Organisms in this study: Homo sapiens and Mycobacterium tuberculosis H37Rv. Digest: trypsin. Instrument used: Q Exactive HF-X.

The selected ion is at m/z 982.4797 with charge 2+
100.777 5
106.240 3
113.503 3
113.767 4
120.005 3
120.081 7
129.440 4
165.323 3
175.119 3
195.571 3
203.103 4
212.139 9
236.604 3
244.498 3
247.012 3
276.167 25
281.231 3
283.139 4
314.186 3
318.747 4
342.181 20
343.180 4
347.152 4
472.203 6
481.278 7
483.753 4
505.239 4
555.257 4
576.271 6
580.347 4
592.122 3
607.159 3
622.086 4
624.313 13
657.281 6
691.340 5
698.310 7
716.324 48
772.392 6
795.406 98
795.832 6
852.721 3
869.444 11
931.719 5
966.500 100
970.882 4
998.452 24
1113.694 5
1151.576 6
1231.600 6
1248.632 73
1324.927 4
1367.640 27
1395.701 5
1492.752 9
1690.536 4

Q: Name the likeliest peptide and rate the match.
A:
  TTGDPPFPGQPPPVANDTR: 99%

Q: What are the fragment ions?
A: 175.119 (y1); 276.167 (y2); 505.239 (y4); 576.271 (y5); 772.392 (y7); 869.444 (y8); 966.500 (y9); 483.753 (y9^2); 1151.576 (y11); 1248.632 (y12); 1395.701 (y13); 1492.752 (y14); 795.406 (y15^2); 203.103 (b2); 472.203 (b5); 716.324 (b7); 998.452 (b10); 1231.600 (y12-NH3); 698.310 (b7-H2O); 283.139 (int. PGQ); 342.181 (int. PPF); 624.313 (int. PPFPGQ); 120.081 (F immonium)

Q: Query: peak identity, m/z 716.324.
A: The signal at m/z 716.324 is annotated b7: the first 7 residues (TTGDPPF), charge 1+.

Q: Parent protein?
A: Alanine and proline-rich secreted protein Apa (apa, P9WIR7, Mycobacterium tuberculosis), residues 146 to 164.

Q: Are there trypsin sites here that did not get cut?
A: No missed cleavages.

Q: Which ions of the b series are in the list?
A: b2, b5, b7 and b10.